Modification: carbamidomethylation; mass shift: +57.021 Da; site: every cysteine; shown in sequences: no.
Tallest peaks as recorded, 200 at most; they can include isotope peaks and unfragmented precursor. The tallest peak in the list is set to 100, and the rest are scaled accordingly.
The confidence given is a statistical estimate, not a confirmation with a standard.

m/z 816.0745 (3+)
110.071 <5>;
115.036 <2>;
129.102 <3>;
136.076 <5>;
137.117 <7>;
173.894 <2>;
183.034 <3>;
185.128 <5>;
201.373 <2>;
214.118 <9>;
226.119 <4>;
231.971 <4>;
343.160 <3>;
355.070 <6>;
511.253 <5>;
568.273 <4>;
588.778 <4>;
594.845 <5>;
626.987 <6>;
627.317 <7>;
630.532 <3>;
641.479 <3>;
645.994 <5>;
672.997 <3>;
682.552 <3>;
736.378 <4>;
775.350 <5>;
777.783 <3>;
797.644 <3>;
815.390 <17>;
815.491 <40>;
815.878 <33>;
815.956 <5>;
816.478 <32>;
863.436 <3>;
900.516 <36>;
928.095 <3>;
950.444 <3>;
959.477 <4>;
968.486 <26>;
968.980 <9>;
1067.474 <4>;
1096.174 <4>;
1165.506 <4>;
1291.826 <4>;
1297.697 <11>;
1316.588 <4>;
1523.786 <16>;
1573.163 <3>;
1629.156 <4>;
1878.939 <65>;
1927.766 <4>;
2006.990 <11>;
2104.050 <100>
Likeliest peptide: GGVEPAGPGGGSPEPYHPTLGIYAR(+10)
Posterior probability: 0.90
Modifications: a heavy SILAC label on R25 | Elemental formula: C103[13C]6H162N26[15N]4O34 | Monoisotopic mass: 2445.1952 Da | Precursor error: +2.6 ppm | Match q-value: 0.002 | Protein match: LHFPL tetraspan subfamily member 2 protein (LHFPL2, Q6ZUX7) | Taxon: Homo sapiens | Measured neutral mass: 2445.202 Da | Order not fixed by the main ion series: G1-V3, P8-S12, P13-E14, P15-H17, P18-A24
Peaks accounted for: 110.07: immonium H; 136.08: immonium Y; 185.13: y1; 214.12: b3; 226.12: PAG internal; 343.16: b4; 511.25: b6; 568.27: b7; 900.52: y8; 959.48: y19-H2O^2; 968.49: y19^2; 968.98: y19^2+i; 1297.70: y11; 1523.79: y13; 1878.94: y18; 2006.99: y20; 2104.05: y21

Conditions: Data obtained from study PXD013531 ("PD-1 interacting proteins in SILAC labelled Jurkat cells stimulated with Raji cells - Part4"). The sample was obtained from Homo sapiens. Protein cleavage by trypsin. The data come from Orbitrap Fusion Lumos. Note that fragments of known charge are reported as if singly charged.